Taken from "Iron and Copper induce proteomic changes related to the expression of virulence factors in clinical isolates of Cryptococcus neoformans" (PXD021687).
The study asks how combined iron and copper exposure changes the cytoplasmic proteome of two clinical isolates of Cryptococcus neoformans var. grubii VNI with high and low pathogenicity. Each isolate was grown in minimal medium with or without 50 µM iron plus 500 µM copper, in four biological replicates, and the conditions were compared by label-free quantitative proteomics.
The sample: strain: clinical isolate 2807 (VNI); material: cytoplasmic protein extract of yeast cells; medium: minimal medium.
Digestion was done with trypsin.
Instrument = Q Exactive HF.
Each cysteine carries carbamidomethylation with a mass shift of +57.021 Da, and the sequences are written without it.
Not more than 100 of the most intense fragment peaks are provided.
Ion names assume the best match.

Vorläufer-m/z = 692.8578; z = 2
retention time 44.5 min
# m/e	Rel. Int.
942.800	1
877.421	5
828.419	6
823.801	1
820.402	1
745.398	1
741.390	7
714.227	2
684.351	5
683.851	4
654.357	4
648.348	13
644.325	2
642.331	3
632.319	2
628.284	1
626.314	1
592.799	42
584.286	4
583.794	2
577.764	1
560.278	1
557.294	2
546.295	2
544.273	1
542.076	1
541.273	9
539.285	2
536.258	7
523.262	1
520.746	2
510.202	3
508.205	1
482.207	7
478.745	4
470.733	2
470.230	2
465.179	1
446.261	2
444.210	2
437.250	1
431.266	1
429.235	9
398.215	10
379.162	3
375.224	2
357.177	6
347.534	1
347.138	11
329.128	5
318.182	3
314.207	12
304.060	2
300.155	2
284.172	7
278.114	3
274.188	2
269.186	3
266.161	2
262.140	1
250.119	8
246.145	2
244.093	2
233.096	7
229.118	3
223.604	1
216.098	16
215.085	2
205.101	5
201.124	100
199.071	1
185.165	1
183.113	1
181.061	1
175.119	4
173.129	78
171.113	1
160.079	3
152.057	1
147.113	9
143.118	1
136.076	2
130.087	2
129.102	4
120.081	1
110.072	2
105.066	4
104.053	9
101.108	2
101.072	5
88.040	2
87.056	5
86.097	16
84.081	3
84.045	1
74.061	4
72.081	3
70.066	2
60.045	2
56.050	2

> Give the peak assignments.
147.113 y1 | 284.172 y2 | 398.215 y3 | 541.273 y4 | 654.357 y5 | 741.390 y6 | 828.419 y7 | 478.745 y8^2 | 536.258 y9^2 | 592.799 y10^2 | 642.331 y11^2 | 201.124 b2 | 314.207 b3 | 429.235 b4 | 557.294 b5 | 644.325 b6 | 129.102 y1-18 | 130.087 y1-17 | 266.161 y2-18 | 523.262 y4-18 | 470.230 y8-17^2 | 583.794 y10-18^2 | 584.286 y10-17^2 | 183.113 b2-18 | 539.285 b5-18 | 626.314 b6-18 | 74.061 a1 | 173.129 a2 | 683.851 prec-18^2 | 216.098 internal-QS | 229.118 internal-LD | 244.093 internal-DQ | 357.177 internal-LDQ | 444.210 internal-LDQS | 60.045 S immonium | 72.081 V immonium | 84.045 Q-17 immonium | 84.081 K-17 immonium | 86.097 L/I immonium | 87.056 N immonium | 88.040 D immonium | 101.072 Q immonium | 101.108 K immonium | 110.072 H immonium | 470.733 y8-17^2 iso1 | 684.351 prec-18^2 iso1

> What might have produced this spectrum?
{"TVLDQSSLE(me)NHK": "90%"}

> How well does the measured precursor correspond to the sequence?
Calculated m/z 692.8570 implies an error of +1.2 ppm.